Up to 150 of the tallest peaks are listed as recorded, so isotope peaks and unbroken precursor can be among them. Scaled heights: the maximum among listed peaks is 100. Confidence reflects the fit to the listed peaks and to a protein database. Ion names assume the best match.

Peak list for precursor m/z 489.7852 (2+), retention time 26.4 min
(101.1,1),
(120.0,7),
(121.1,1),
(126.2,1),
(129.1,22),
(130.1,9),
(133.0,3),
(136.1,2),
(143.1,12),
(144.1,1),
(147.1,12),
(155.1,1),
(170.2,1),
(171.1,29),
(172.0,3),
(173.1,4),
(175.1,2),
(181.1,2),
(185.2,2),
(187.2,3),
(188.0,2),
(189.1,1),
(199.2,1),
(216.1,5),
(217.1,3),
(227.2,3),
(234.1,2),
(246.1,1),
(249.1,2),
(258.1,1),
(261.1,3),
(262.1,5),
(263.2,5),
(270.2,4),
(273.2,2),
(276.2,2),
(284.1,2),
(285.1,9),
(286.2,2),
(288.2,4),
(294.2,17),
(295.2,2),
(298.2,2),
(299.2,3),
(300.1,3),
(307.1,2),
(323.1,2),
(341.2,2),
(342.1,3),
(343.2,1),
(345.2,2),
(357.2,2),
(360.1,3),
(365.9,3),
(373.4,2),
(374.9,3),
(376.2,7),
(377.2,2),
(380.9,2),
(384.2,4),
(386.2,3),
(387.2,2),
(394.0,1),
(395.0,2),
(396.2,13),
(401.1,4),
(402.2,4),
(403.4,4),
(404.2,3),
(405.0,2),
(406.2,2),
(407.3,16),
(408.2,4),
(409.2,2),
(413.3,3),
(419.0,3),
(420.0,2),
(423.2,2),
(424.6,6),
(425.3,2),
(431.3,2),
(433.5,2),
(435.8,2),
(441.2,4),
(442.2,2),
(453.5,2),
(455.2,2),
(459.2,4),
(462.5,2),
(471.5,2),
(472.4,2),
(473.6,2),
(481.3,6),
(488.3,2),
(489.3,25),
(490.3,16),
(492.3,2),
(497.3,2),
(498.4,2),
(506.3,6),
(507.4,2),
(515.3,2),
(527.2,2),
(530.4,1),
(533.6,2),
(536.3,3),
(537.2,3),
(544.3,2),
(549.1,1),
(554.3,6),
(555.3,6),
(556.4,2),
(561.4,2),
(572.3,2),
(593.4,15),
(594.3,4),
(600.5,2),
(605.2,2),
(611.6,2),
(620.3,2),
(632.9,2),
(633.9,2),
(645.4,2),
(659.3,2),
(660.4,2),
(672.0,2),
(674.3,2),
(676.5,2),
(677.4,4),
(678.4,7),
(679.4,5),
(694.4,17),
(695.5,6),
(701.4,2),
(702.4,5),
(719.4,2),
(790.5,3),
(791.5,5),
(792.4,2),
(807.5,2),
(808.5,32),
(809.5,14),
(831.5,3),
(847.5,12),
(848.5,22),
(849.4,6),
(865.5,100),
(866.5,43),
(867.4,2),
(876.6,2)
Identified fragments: 147.1: y1; 294.2: y2; 407.3: y3; 506.3: y4; 593.4: y5; 694.4: y6; 808.5: y7; 865.5: y8; 171.1: b2; 285.1: b3; 386.2: b4; 572.3: b6; 129.1: y1-H2O; 677.4: y6-NH3; 791.5: y7-NH3; 847.5: y8-H2O; 848.5: y8-NH3; 554.3: b6-H2O; 555.3: b6-NH3; 143.1: a2; 120.0: immonium F; 408.2: y3 iso1; 507.4: y4 iso1; 556.4: b6-NH3 iso1; 594.3: y5 iso1; 695.5: y6 iso1; 792.4: y7-NH3 iso1; 809.5: y7 iso1; 849.4: y8-NH3 iso1; 866.5: y8 iso1
Best match: IGNTSVLFK
Chance of being right: 99%
Formula: C45H75N11O13 | Theoretical neutral mass: 977.5546 Da | Precursor mass error: +1.3 ppm | Intensity explained: 56% | Backbone bonds with an ion: 8 of 8 | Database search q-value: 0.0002 | Source protein: TrkA-N domain protein (Ccel_2083, B8I3Z5) | Position in protein: 141-149 | Species: Ruminiclostridium cellulolyticum | Observed mass: 977.556 Da | Residues whose order the peaks leave open: none

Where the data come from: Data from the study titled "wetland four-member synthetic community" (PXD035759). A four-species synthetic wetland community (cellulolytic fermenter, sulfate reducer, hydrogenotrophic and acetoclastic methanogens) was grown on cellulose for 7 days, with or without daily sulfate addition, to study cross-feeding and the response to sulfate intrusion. Sample conditions: organism: Ruminiclostridium cellulolyticum + Desulfovibrio vulgaris + Methanospirillum hungatei + Methanosaeta concilii; strain: H10 + Hildenborough + JF-1 + GP6; material: cells (quad-culture cell pellet); medium: modified VM medium with 10 g/L cellulose. Cleavage enzyme: trypsin. Tandem mass spectra were obtained on LTQ Orbitrap Elite by means of HCD fragmentation. Expect fragment mass errors of up to 0.5 m/z.